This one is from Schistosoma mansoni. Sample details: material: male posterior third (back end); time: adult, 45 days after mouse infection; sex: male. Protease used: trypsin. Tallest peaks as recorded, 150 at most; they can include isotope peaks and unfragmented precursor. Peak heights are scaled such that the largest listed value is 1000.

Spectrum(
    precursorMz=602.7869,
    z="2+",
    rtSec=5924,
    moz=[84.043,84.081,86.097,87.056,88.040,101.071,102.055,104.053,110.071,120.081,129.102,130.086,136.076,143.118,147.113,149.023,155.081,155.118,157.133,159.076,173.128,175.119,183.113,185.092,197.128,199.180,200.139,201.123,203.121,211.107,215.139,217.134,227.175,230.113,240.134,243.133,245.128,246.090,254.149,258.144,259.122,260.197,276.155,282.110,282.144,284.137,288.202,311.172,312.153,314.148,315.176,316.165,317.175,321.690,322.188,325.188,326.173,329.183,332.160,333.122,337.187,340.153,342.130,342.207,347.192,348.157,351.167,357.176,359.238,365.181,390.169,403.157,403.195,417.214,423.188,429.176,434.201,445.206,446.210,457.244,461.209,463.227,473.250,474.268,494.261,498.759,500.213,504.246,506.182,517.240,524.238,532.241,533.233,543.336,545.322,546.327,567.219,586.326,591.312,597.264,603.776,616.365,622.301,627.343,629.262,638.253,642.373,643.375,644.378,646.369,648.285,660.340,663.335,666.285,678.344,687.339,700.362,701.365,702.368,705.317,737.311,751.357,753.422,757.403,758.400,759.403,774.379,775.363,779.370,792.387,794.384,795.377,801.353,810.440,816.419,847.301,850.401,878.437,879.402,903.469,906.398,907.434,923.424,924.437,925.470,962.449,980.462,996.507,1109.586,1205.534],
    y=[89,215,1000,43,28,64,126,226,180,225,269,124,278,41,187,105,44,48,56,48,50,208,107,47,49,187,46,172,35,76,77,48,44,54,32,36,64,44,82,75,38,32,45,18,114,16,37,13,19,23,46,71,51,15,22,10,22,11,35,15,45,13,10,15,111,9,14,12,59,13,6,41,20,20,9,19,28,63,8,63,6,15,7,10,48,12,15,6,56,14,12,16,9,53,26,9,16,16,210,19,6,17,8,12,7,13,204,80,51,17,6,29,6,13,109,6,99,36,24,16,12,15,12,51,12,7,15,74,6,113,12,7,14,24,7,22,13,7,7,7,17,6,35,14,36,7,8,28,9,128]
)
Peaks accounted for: 147.113 (y1 +K), 276.155 (y2 +E), 347.192 (y3 +A), 494.261 (y4 +F), 591.312 (y5 +P), 678.344 (y6 +S), 792.387 (y7 +N), 923.424 (y8 +M), 282.144 (b3 +[Gln->pyro-Glu]-QAV), 129.102 (y1-H2O), 130.086 (y1-NH3), 258.144 (y2-H2O), 329.183 (y3-H2O), 660.340 (y6-H2O), 774.379 (y7-H2O), 775.363 (y7-NH3), 906.398 (y8-NH3), 84.043 (a1), 155.081 (a2), 254.149 (a3), 314.148 (internal SPF-H2O), 316.165 (internal PFA), 332.160 (internal SPF), 333.122 (internal MNS), 348.157 (internal FAE), 403.195 (internal SPFA), 445.206 (internal PFAE), 84.081 (Imm-K-NH3), 87.056 (Imm-N), 101.071 (Imm-Q), 102.055 (Imm-E), 104.053 (Imm-M), 120.081 (Imm-F), 446.210 (internal PFAE+i)
Likeliest peptide: [Gln->pyro-Glu]-QAVMNSPFAEK (99%)
Modified residues: cyclisation to pyroglutamate on the N-terminus
Formula: C53H81N13O17S
Calculated mass: 1203.5594 Da
Precursor error: -0.1 ppm
Backbone bonds with an ion: 8 of 10
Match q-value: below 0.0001
Precursor neutral mass: 1203.559 Da